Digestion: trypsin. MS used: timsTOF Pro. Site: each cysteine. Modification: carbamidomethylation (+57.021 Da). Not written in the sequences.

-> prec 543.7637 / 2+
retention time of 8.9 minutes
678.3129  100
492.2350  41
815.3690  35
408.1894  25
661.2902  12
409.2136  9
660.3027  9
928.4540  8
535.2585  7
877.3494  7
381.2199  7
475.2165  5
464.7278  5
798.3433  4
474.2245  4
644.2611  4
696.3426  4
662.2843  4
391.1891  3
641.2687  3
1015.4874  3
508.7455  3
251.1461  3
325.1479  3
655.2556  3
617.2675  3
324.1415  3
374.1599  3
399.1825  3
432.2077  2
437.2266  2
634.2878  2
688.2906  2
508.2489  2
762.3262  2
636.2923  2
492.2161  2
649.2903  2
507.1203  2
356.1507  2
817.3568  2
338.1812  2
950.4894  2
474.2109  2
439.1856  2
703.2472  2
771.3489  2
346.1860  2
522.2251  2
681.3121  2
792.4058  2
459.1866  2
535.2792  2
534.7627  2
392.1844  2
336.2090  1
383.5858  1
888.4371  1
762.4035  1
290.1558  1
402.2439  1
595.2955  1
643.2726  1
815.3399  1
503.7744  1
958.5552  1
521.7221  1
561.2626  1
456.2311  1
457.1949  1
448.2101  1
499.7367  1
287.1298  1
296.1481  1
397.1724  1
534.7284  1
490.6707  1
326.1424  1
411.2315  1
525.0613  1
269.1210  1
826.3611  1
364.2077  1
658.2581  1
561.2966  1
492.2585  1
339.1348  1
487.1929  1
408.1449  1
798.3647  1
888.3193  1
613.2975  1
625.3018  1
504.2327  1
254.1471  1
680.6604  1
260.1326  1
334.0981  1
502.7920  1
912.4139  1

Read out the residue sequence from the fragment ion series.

The precursor sits at m/z 543.7637 with charge 2+, so the neutral mass is 1085.513 Da.

y ladder from the C-terminus, baseline water + proton = 19.018:
y(n) 391.1891: +372.1713 = tentatively W + W
y(n) 492.2350: +101.0459 = T
y(n) 678.3129: +186.0779 = W
y(n) 815.3690: +137.0561 = H
y(n) 928.4540: +113.0850 = L/I
y(n) 1015.4874: +87.0334 = S
Difference between MH+ and the last y ion: 71.03 = A

b ladder (N-terminus first), start = proton (1.007):
b(n) 409.2136: +408.2063 = unidentified residues
b(n) 595.2955: +186.0819 = W
b(n) 696.3426: +101.0471 = T
b(n) 912.4139: +216.0713 = tentatively D + T, or E + S, order unknown
Last b ion to whole peptide (MH+, less water): 156.10 = R

Together the steps give ASLHWT(216.0713 Da)R, with each open stretch written as its mass. Each L may be isoleucine.

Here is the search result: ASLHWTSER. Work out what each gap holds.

SE weighs 216.075, for the gap of 216.0713.
Peptide mass: 1085.525 Da (calculated).

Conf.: 0.99
Fragment assignments: {"251.1461": "LH internal", "254.1471": "b3-H2O", "287.1298": "y2-NH3", "296.1481": "HW-CO internal", "324.1415": "HW internal", "338.1812": "SLH internal", "374.1599": "y3-NH3", "381.2199": "a4", "391.1891": "y3", "392.1844": "b7++", "399.1825": "y6-H2O++", "408.1894": "y6++", "409.2136": "b4", "437.2266": "LHW internal", "464.7278": "y7++", "474.2245": "y4-H2O", "475.2165": "y4-NH3", "492.2350": "y4", "499.7367": "y8-NH3++", "508.2489": "y8++", "534.7627": "p-H2O++", "535.2585": "p-NH3++", "595.2955": "b5", "660.3027": "y5-H2O", "661.2902": "y5-NH3", "678.3129": "y5", "696.3426": "b6", "798.3433": "y6-NH3", "815.3690": "y6", "912.4139": "b8", "928.4540": "y7", "1015.4874": "y8"}